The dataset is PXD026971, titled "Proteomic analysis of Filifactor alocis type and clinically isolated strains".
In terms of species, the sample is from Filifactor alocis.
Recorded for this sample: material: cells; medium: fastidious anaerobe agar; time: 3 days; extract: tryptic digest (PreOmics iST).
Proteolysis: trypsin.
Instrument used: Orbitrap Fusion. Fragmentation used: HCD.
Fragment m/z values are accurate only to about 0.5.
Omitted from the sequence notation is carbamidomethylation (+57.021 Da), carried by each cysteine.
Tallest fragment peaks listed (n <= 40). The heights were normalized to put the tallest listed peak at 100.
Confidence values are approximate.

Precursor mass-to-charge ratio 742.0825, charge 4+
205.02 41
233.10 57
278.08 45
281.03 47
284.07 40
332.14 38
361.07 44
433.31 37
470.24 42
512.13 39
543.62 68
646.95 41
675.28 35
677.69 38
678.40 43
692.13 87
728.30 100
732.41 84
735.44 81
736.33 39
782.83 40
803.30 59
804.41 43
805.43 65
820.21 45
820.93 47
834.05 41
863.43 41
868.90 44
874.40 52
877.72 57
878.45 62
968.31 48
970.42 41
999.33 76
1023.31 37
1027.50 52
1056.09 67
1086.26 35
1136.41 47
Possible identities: {"TMQPYAIYNEDGLDFADM(+15.99)AAYVADHK": "99%"}
Elemental formula: C131H189N31O44S2
Mass error: +2.1 ppm
Bonds covered: 14 of 25
Observed mass: 2964.301 Da
Order not shown by the fragments: T1-M2, P4-A6, N9-E10, G12-L13, D14-A16, D17-M18, Y21-V22, A23-D24, H25-K26
Peaks accounted for: 205.02 is a2; 233.10 is b2; 284.07 is y2; 361.07 is b3; 470.24 is y4; 692.13 is b6; 732.41 is y6; 735.44 is y13^2; 803.30 is y7; 805.43 is b7; 820.21 is y15^2; 874.40 is y8; 877.72 is y16^2; 968.31 is b8; 999.33 is y18^2; 1136.41 is y10